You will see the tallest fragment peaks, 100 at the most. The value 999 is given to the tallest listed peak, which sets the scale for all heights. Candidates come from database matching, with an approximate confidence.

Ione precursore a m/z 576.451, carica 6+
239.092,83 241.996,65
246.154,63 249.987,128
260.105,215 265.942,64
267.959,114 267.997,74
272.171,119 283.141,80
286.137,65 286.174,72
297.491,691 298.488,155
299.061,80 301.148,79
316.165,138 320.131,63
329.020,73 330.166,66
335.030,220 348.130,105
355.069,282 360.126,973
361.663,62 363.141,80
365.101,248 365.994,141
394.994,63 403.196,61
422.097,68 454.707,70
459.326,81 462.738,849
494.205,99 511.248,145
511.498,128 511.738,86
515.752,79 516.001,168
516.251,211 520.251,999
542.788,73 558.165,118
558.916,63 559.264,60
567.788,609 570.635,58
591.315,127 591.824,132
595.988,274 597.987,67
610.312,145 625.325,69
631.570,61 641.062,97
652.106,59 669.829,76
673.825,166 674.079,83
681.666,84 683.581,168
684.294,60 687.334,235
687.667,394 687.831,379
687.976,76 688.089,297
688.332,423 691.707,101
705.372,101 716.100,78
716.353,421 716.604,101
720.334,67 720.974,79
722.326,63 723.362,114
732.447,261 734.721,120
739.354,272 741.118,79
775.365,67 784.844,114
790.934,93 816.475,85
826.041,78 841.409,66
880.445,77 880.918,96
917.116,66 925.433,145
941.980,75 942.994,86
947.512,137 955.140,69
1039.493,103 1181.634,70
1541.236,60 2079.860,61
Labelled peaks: y(4) (459.326), y(7) +DIE (816.475), y(8) +M (947.512), y(9)²⁺ +H (542.788), y(10) +P (1181.634), y(10)²⁺ (591.315), y(12)²⁺ +DI (705.372), b(4) (494.205), y(5)-NH3²⁺ (286.174), b(3)-H2O (316.165), b(6)-H2O (688.332)
Peptide candidates:
#1 FSVC(+57.02)VLGDQQHC(+57.02)DEAKAVDIPHMDIEALKK 60%

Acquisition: The study's record names Homo sapiens and Mus musculus. The peptides result from digestion with trypsin. What were the spectra measured on? Q Exactive.